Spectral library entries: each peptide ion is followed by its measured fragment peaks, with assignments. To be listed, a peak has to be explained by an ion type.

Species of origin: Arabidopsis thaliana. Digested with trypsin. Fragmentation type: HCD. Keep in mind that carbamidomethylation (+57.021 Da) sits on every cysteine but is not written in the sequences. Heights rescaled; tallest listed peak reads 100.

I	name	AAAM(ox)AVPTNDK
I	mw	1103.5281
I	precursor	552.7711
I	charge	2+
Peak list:
115.0861:9 a2
129.1016:6 y1-H2O
143.0810:20 b2
147.1122:5 y1
214.1182:16 b3
219.0792:18 int. AM(ox)
262.1389:4 y2
290.1165:20 int. AAM(ox)
313.1501:4 int. PTN
318.1487:6 int. M(ox)AV
359.1559:3 y3-NH3
361.1532:8 b4
368.1928:4 b5-CH4SO
376.1826:10 y3
404.1962:3 a5
428.1769:14 int. PTND
432.1916:4 b5
467.2607:4 b6-CH4SO
477.2299:8 y4
520.7733:3 p-CH4SO++
556.2723:11 y5-H2O
557.2623:8 y5-NH3
574.2828:100 y5
673.3507:14 y6
744.3890:20 y7
827.4218:4 y8-CH4SO
891.4192:4 y8
Confidence: almost certain

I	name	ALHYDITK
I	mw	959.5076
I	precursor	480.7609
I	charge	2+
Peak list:
110.0709:100 immonium H
129.1018:74 y1-H2O
130.0858:61 y1-NH3
136.0754:32 immonium Y
147.1123:61 y1
157.1331:45 a2
215.1380:21 int. IT
230.1500:11 y2-H2O
248.1604:43 y2
273.1340:26 int. HY-CO
279.0984:10 int. YD
301.1289:33 int. HY
304.1771:18 b3-H2O
322.1871:44 b3
361.2440:17 y3
388.7003:41 y6++
416.1562:56 int. HYD
476.2715:16 y4
529.2401:26 int. LHYD
600.2787:33 b5
639.3362:33 y5
776.3939:21 y6
Confidence: almost certain

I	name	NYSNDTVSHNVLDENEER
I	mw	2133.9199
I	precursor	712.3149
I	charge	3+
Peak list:
175.1198:31 y1
250.1185:100 a2
260.1063:25 b2-H2O
261.0873:26 b2-NH3
304.1624:20 y2
547.2472:26 y4
671.3008:24 y11++
676.2884:56 y5
791.3207:62 y6
904.4017:68 y7
1003.4744:45 y8
1117.5212:73 y9
1254.5552:35 y10
1341.6069:65 y11
Confidence: almost certain